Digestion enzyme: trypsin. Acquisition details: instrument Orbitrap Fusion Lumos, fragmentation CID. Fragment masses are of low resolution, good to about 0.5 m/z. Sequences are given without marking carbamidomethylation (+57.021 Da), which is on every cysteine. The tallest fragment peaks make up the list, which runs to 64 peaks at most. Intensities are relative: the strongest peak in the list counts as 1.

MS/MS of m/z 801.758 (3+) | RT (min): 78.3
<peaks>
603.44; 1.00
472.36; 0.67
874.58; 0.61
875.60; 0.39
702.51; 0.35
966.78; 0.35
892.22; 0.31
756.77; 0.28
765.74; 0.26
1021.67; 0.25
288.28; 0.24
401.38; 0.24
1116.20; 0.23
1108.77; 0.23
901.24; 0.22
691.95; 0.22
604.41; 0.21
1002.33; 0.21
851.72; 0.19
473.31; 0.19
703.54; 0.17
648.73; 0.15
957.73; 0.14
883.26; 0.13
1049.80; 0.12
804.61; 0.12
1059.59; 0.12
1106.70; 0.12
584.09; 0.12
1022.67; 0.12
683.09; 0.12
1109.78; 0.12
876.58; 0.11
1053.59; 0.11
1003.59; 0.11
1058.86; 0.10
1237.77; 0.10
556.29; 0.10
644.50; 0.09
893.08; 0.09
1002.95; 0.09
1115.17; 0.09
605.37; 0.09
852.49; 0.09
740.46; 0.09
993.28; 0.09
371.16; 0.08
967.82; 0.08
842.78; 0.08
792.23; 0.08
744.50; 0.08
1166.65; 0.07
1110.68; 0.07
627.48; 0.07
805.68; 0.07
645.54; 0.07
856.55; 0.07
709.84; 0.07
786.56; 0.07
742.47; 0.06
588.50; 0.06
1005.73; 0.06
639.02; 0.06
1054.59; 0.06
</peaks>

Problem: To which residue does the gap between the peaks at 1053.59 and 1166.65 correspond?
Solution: They sit 113.06 apart, and that matches leucine or isoleucine (L/I) (residue mass 113.08).

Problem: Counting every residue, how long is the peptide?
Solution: Residue count: 24.

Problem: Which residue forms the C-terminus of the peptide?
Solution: Arginine, symbol R.

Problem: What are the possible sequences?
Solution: SMTGHLLGGAGALESFATVMALLR
Confidence in the match: confident

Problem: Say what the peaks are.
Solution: y(2) 288.28, y(3) 401.38, y(4) 472.36, y(5) 603.44, y(6) 702.51, y(8) 874.58, y(9) 1021.67, y(10) 1108.77, y(11) 1237.77, b(6) 627.48, b(7) 740.46, b(12) 1053.59, b(13) 1166.65, b(13) 2+ 584.09, b(14) 2+ 648.73, b(15) 2+ 691.95, b(16) 2+ 765.74, b(18) 2+ 851.72, b(19) 2+ 901.24, b(20) 2+ 966.78, b(21) 2+ 1002.33, b(22) 2+ 1058.86, b(23) 2+ 1115.17, y(7)-NH3 786.56, y(8)-H2O 856.55, y(9)-H2O 1003.59, b(15)-H2O 2+ 683.09, b(19)-H2O 2+ 892.22, b(20)-H2O 2+ 957.73, b(21)-H2O 2+ 993.28, b(22)-H2O 2+ 1049.80, y(4) isotope 473.31, y(5) isotope 604.41, y(6) isotope 703.54, y(8) isotope 875.60, y(9) isotope 1022.67, b(12) isotope 1054.59, y(10) isotope 1109.78

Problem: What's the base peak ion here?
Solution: What appears at m/z 603.44 is y(5), namely the last 5 residues (MALLR), charge 1+.

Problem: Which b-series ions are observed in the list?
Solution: b6, b7, b12, b13, b14, b15, b16, b18, b19, b20, b21, b22 and b23.

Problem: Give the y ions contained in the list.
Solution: y2, y3, y4, y5, y6, y8, y9, y10 and y11.